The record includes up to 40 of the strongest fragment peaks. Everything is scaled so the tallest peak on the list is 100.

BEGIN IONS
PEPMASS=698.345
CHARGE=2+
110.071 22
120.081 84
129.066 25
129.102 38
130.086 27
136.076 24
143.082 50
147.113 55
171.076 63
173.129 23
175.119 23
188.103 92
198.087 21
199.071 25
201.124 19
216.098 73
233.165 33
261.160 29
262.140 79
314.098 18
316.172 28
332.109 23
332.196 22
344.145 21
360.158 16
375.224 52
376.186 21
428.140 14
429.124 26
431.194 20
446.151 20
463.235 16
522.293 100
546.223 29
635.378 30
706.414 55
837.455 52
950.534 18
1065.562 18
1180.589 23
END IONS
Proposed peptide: NTDDLMAIFLDK [confident, 99%]
PTMs: none; Intensity explained: 79%; Bond coverage: 10 of 11; Residues the ladder does not order: N1-T2
Peak identities: 147.11: y1, 262.14: y2, 375.22: y3, 522.29: y4, 635.38: y5, 706.41: y6, 837.46: y7, 950.53: y8, 1065.56: y9, 1180.59: y10, 216.10: b2, 446.15: b4, 129.10: y1-H2O, 130.09: y1-NH3, 198.09: b2-H2O, 199.07: b2-NH3, 314.10: b3-NH3, 428.14: b4-H2O, 429.12: b4-NH3, 188.10: a2, 233.17: int(IF-CO), 261.16: int(IF), 332.11: int(TDD), 332.20: int(AIF), 344.15: int(DDL), 360.16: int(DLM), 376.19: int(FLD), 431.19: int(DLMA), 463.24: int(MAIF), 120.08: immonium F

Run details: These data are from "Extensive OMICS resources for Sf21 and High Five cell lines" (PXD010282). The study covers Spodoptera frugiperda and Trichoplusia ni. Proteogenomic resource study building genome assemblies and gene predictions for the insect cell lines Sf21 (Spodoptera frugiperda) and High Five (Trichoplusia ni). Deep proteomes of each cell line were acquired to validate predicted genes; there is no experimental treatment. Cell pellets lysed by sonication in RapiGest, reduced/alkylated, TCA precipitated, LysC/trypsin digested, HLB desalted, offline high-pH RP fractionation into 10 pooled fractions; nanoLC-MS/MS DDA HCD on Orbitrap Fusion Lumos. Sample conditions: strain: Sf21; material: cells; extract: tryptic peptides, high pH reversed-phase prefractionated; method: MaxQuant Andromeda peak list, HCD FTMS. Protease for the digest: trypsin. Processing: isotope clusters collapsed and converted to charge 1; other peaks left as measured.